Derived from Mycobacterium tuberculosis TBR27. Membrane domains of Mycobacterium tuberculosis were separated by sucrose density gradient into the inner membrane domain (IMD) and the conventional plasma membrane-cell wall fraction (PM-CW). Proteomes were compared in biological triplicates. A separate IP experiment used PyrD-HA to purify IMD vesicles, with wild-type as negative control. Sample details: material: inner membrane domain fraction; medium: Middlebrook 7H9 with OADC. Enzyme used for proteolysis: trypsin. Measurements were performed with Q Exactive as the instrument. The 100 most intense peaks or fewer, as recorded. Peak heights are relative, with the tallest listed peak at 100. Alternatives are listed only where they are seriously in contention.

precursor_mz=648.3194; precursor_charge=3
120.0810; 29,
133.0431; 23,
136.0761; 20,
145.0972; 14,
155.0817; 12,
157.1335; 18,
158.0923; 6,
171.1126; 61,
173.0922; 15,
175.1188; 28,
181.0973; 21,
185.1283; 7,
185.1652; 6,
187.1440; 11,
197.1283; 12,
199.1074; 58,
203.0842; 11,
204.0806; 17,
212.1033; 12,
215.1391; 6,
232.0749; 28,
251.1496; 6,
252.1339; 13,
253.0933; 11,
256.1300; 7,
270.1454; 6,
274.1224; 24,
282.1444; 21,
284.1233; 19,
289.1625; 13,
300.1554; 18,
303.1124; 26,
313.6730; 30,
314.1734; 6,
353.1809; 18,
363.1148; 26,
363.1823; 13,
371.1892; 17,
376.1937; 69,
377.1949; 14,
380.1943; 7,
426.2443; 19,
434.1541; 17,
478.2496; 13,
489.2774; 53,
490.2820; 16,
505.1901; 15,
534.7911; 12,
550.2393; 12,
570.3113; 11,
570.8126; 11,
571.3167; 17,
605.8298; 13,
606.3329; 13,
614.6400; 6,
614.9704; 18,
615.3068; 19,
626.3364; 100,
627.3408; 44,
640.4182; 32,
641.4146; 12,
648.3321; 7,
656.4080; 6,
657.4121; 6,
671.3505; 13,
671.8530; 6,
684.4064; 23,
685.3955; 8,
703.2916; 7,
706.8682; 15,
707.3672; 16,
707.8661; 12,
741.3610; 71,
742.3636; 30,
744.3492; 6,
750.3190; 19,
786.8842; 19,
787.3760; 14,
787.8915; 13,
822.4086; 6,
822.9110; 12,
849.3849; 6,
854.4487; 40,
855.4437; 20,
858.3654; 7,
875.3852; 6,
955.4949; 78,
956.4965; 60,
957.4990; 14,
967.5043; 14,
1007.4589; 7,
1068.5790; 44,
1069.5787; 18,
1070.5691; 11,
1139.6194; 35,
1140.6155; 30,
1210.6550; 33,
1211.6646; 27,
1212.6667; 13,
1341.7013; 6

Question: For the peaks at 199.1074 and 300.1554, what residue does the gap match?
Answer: That is a gap of 101.0480, so it matches threonine (T) (residue mass 101.0477).

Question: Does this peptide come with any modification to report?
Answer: Yes. Present: carbamidomethylation on C5.

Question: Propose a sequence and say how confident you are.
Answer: TPTAC[+57.0215]AMAALTLDHLSGGR
Match confidence: confident, 99%

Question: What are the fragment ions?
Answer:
C(cam) immonium	133.0431
TA-28 internal	145.0972
TA-18 internal	155.0817
AL-28 internal	157.1335
y1-17	158.0923
a2	171.1126
TA internal	173.0922
y1	175.1188
b2-18	181.0973
AL internal	185.1283
LT-28 internal	187.1440
LT-18 internal	197.1283
b2	199.1074
AM internal	203.0842
AC[+57.0215]-28 internal	204.0806
LT internal	215.1391
AC[+57.0215] internal	232.0749
HL internal	251.1496
PTA-18 internal	252.1339
DH internal	253.0933
PTA internal	270.1454
AMA internal	274.1224
b3-18	282.1444
y3	289.1625
b3	300.1554
AC[+57.0215]A internal	303.1124
y6(2+)	313.6730
y6(2+) 13C	314.1734
b4-18	353.1809
C[+57.0215]AM internal	363.1148
b4	371.1892
y4	376.1937
y4 13C	377.1949
AC[+57.0215]AM internal	434.1541
y9(2+)	478.2496
y5	489.2774
y5 13C	490.2820
y10(2+)	534.7911
y11(2+)	570.3113
y11(2+) 13C	570.8126
y12(2+)	605.8298
y12(2+) 13C	606.3329
y18(3+)	614.6400
y6	626.3364
y6 13C	627.3408
y13(2+)	671.3505
y13(2+) 13C	671.8530
y14(2+)	706.8682
y14(2+) 13C	707.3672
y14(2+) 13C2	707.8661
y7	741.3610
y7 13C	742.3636
y15(2+)	786.8842
y15(2+) 13C	787.3760
y16(2+)	822.4086
y16(2+) 13C	822.9110
y8	854.4487
y8 13C	855.4437
y9	955.4949
y9 13C	956.4965
y9 13C2	957.4990
y10	1068.5790
y10 13C	1069.5787
y10 13C2	1070.5691
y11	1139.6194
y11 13C	1140.6155
y12	1210.6550
y12 13C	1211.6646
y12 13C2	1212.6667
y13	1341.7013